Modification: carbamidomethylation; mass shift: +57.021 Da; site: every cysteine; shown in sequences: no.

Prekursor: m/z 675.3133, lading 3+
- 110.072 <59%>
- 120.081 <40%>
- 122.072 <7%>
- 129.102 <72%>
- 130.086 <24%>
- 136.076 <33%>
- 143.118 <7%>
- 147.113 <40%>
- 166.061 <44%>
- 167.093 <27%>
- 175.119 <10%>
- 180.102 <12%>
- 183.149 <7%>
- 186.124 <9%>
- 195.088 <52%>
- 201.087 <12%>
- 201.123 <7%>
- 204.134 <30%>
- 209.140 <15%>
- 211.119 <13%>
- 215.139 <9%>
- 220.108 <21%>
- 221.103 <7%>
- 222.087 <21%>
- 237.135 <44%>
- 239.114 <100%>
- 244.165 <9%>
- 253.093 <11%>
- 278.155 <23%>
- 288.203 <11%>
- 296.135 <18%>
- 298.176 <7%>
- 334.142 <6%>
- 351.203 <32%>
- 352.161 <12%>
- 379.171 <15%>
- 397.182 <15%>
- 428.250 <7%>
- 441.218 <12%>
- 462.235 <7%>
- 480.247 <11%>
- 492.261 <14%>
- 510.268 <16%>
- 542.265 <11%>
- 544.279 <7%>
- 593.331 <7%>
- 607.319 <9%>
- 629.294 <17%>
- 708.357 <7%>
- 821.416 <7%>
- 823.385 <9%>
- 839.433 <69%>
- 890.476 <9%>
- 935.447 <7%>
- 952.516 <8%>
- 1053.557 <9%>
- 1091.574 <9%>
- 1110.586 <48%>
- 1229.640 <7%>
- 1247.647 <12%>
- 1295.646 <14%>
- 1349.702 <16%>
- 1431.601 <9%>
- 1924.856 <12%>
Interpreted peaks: 129.102 (y1-H2O), 110.072 (imm H), 237.135 (b2), 147.113 (y1), 120.081 (imm F), 351.203 (y3), 204.134 (y2), 130.086 (y1-NH3), 209.140 (a2), 352.161 (b3), 1924.856 (y17), 480.247 (y4), 186.124 (y2-H2O), 1431.601 (b13), 823.385 (y7), 462.235 (y4-H2O), 593.331 (y5), 708.357 (y6), 334.142 (int(DAF))
Proposed peptide: VHDAFKGDETTDDIEFGK, confident
PTMs: none; Calculated mass: 2022.9171 Da; Mass error: +0.5 ppm; Cleavages seen: 10 of 17; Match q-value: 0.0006; Protein match: Guanine nucleotide-binding protein-like 3 homolog (LOC118281266, A0A2H1W0I7); Protein positions: 114-131; Organism: Spodoptera frugiperda

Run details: The study's record names Spodoptera frugiperda and Trichoplusia ni. Experimental condition: strain: Sf21; material: cells; extract: tryptic peptides, high pH reversed-phase prefractionated; method: MaxQuant Andromeda peak list, HCD FTMS. Enzymatic digestion was performed using trypsin. These are deconvoluted peaks, so an ion of higher charge, the precursor included, can appear at its 1+ m/z.